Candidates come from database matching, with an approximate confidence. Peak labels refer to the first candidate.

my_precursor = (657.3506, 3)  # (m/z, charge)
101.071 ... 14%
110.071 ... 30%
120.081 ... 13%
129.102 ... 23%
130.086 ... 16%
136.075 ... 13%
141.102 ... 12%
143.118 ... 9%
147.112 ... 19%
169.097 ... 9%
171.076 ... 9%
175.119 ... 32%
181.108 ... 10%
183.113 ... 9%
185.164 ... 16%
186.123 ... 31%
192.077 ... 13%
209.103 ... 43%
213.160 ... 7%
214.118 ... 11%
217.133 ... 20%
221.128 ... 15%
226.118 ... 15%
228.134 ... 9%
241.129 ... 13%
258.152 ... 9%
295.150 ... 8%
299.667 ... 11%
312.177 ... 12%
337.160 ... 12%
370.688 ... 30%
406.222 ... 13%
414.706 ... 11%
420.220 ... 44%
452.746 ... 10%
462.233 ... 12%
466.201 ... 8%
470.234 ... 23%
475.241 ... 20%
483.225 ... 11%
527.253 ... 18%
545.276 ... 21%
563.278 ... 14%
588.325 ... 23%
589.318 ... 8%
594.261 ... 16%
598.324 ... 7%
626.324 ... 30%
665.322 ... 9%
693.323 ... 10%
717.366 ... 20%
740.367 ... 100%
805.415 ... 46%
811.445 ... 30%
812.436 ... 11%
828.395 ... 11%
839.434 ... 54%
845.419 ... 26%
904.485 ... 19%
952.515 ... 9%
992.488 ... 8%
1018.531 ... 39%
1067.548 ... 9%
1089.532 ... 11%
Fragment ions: y1 +K 147.112; y3 +WE 462.233; y4 +T 563.278; y6 +GK(cam) 805.415; y7 +V 904.485; y7++ 452.746; y8 +N 1018.531; b2 +TR 258.152; b4 +PD 470.234; b5 +G 527.253; b6 +V 626.324; b7 +N 740.367; b7++ 370.688; b8 +V 839.434; b8++ 420.220; b9 +I 952.515; y1-H2O 129.102; y1-NH3 130.086; y4-H2O 545.276; b2-NH3 241.129; int(VI-CO) 185.164; int(VN-CO) 186.123; int(VI) 213.160; int(VN) 214.118; int(IN) 228.134
Call: TRPDGVNVINVGK(cam)TWEK
Probability: 75%
Other candidates: another sequence or form (25%)

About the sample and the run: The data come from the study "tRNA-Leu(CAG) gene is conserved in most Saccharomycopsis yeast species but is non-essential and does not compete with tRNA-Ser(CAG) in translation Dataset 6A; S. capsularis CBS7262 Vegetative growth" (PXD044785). The sample was taken from Saccharomycopsis capsularis. Recorded for this sample: strain: CBS7262; material: cells; time: vegetative growth, 3 days; medium: YPD agar. Proteolytic enzyme: trypsin. Acquired on Q Exactive with HCD.